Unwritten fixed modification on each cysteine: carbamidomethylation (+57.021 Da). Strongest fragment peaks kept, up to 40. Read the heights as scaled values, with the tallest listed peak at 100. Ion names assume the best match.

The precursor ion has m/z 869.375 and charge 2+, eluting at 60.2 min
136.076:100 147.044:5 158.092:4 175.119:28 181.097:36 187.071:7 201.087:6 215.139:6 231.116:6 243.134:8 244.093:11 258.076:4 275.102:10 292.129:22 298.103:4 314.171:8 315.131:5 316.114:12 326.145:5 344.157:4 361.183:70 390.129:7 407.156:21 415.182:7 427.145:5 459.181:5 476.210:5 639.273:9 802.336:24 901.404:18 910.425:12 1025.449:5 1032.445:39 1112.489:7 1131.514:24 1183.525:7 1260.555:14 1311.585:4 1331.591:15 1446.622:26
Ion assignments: immonium Y 136.076 | y1-17 158.092 | y1 175.119 | internal DA 187.071 | internal AE 201.087 | internal VM 231.116 | internal QD 244.093 | b2-17 275.102 | b2 292.129 | internal DAE-18 298.103 | internal QDA 315.131 | internal DAE 316.114 | y3-17 344.157 | y3 361.183 | b3-17 390.129 | b3 407.156 | internal DAEV 415.182 | y4-17 459.181 | y4 476.210 | y5 639.273 | y6 802.336 | y7 901.404 | y8 1032.445 | y9 1131.514 | y10 1260.555 | y11 1331.591 | y12 1446.622
Proposed sequence: YQDAEVMVYYDGER
Assignment confidence: 99%
Competing matches: n/a
Elemental formula: C76H108N18O27S | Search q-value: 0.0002 | Neutral mass: 1736.735 Da

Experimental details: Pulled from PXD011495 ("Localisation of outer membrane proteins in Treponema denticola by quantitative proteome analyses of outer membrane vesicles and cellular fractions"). The sample was taken from Treponema denticola ATCC 35405. Sample details: strain: ATCC 35405. enzyme=trypsin. Spectra were acquired on Q Exactive.